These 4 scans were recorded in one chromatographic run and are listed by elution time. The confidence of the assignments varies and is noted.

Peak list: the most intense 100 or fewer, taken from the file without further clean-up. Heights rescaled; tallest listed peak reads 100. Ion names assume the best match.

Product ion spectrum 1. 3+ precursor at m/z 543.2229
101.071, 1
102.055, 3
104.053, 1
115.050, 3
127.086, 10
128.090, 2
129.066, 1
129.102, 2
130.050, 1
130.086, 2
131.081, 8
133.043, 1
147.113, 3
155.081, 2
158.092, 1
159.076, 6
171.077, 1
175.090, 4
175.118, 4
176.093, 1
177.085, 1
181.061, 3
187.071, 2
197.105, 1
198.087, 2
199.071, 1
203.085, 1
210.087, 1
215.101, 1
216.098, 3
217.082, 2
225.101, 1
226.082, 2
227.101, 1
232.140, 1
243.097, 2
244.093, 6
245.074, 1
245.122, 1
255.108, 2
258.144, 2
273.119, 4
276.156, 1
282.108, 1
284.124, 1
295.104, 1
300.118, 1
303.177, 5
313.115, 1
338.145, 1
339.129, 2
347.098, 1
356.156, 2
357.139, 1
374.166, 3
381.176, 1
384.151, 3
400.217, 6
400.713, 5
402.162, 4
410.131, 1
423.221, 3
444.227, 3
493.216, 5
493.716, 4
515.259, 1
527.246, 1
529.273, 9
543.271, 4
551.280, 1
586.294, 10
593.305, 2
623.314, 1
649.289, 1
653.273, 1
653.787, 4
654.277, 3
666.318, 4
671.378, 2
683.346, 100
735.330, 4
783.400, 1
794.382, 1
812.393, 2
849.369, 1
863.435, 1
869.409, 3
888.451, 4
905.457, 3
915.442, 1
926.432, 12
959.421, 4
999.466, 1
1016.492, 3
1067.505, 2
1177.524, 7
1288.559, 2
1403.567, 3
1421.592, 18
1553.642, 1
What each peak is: nothing assigned
Best match: no confident match
Seems to contain ions of: SAGGEPGPEAGR [z=2] - 159.076 b2, 175.118 y1, 216.098 b3, 232.140 y2, 273.119 b4, 303.177 y3, 402.162 b5, 529.273 y5, 586.294 y6, 683.346 y7, 812.393 y8, 869.409 y9, 926.432 y10

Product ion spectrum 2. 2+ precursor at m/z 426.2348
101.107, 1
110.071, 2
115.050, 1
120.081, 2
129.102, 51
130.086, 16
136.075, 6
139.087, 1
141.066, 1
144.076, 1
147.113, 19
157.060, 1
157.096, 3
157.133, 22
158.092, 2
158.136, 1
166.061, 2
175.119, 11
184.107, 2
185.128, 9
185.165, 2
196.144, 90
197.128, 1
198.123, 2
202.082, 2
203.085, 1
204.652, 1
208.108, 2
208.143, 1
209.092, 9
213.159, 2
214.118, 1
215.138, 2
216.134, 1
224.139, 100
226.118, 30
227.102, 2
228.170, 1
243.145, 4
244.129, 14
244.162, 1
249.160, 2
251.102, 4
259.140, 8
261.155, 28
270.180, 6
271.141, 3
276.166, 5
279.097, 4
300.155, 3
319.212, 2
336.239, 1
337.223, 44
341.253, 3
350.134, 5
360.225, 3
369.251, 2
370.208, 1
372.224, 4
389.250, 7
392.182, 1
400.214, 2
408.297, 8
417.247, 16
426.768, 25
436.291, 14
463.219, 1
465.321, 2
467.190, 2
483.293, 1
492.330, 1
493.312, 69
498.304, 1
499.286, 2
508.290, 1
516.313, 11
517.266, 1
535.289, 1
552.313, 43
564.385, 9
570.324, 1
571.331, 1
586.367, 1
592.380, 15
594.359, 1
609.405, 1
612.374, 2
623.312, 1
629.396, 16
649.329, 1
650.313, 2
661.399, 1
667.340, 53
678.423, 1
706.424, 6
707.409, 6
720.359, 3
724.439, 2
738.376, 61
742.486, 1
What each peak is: 147.113 y1 +K, 261.155 y2 +N, 389.250 y3 +K, 552.313 y4 +Y, 667.340 y5 +D, 738.376 y6 +A, 185.128 b2 +LA, 300.155 b3 +D, 463.219 b4 +Y, 129.102 y1-H2O, 130.086 y1-NH3, 243.145 y2-H2O, 244.129 y2-NH3, 372.224 y3-NH3, 535.289 y4-NH3, 649.329 y5-H2O, 650.313 y5-NH3, 720.359 y6-H2O, 157.133 a2, 350.134 internal ADY, 101.107 Imm-K, 136.075 Imm-Y, 158.136 a2+i
Best match: LADYKNK
Reliability: 0.95
Explained intensity: 38%

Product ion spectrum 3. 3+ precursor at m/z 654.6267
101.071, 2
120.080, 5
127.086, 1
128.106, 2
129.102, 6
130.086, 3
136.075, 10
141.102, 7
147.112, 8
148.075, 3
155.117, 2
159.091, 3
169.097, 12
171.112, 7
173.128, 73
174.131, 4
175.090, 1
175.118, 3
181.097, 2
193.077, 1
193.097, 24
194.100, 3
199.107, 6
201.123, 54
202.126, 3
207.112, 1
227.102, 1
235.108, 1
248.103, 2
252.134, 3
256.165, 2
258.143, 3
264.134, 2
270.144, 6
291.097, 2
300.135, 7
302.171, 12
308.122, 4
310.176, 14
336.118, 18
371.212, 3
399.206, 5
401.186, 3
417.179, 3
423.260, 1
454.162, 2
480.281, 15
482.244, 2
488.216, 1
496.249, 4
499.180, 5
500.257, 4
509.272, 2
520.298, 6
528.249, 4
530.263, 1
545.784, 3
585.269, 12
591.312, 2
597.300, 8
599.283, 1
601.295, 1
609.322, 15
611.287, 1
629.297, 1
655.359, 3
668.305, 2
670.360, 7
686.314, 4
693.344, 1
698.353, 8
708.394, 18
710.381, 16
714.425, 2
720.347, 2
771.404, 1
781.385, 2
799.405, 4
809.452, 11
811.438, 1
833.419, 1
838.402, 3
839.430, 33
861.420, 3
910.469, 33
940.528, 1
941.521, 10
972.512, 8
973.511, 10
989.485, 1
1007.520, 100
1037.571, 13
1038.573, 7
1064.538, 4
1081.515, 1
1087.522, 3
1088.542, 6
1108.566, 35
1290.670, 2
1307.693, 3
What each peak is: nothing assigned
Best match: unassigned

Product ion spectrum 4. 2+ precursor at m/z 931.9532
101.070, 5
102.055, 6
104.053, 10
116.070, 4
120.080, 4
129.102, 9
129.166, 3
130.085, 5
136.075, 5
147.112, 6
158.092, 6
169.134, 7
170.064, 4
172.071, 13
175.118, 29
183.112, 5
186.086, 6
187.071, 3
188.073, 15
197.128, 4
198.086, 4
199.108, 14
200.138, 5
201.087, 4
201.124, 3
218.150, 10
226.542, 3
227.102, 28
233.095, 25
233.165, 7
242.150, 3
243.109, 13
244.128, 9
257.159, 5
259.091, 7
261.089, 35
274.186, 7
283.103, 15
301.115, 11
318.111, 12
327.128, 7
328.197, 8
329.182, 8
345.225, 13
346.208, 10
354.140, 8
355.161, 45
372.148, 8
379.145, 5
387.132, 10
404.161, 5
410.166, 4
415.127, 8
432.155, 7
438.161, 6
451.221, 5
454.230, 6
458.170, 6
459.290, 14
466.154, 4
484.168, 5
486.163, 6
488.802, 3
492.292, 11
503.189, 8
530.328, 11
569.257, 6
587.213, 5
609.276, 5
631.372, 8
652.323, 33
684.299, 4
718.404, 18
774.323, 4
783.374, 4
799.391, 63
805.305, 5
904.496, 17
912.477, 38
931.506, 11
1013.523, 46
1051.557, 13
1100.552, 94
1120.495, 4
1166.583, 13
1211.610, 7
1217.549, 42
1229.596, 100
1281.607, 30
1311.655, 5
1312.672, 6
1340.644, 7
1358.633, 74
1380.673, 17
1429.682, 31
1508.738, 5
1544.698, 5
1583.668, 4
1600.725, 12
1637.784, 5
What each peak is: nothing assigned
Best match: unassigned

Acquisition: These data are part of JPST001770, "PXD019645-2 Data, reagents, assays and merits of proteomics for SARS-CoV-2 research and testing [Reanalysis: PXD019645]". Enzymatic digestion was performed using trypsin. The measurements were made on Orbitrap Fusion Lumos.